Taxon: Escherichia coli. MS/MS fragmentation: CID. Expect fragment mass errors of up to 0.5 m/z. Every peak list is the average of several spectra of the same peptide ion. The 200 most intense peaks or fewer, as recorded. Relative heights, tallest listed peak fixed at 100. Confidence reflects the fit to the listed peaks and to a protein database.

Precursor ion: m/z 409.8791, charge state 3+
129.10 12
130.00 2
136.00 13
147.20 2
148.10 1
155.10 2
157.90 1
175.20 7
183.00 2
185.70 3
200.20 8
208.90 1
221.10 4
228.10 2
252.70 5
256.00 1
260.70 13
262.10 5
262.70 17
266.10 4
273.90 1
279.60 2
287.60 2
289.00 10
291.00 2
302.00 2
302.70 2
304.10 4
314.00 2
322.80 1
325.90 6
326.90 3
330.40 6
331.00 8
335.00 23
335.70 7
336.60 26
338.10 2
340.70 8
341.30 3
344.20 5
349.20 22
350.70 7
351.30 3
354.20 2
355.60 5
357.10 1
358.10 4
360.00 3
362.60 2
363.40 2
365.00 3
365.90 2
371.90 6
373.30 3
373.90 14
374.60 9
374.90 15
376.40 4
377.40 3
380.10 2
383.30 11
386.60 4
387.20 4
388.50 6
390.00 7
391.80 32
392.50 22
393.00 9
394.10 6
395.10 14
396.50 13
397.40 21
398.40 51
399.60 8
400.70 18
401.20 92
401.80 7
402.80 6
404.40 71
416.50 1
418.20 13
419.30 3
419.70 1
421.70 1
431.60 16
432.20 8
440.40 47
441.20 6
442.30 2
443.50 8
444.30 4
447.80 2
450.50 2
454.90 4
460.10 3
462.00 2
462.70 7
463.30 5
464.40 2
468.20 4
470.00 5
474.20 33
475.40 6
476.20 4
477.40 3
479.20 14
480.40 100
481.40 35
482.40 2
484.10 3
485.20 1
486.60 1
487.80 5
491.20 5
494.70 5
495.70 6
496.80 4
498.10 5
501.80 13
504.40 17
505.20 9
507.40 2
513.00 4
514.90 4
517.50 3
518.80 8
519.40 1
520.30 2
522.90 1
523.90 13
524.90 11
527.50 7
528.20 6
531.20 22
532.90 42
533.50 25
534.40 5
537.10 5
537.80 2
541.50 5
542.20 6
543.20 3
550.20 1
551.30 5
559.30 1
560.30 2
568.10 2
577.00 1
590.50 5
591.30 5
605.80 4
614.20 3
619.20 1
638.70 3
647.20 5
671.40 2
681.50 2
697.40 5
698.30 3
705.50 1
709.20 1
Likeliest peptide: YGKPNHLNER, confident, 99%
Theoretical neutral mass: 1226.6156 Da
Intensity explained: 18%
Backbone bonds with an ion: 7 of 9
Order taken from the database: N8-R10
Labelled peaks:
m/z 418.20: y3 +NER
m/z 531.20: y4 +L
m/z 335.00: y5++ +H
m/z 391.80: y6++ +N
m/z 440.40: y7++ +P
m/z 504.40: y8++ +K
m/z 532.90: y9++ +G
m/z 221.10: b2 +YG
m/z 560.30: b5 +KPN
m/z 697.40: b6 +H
m/z 349.20: b3 or b6++
m/z 136.00: imm. Y
m/z 419.30: y3 isotope
m/z 698.30: b6 isotope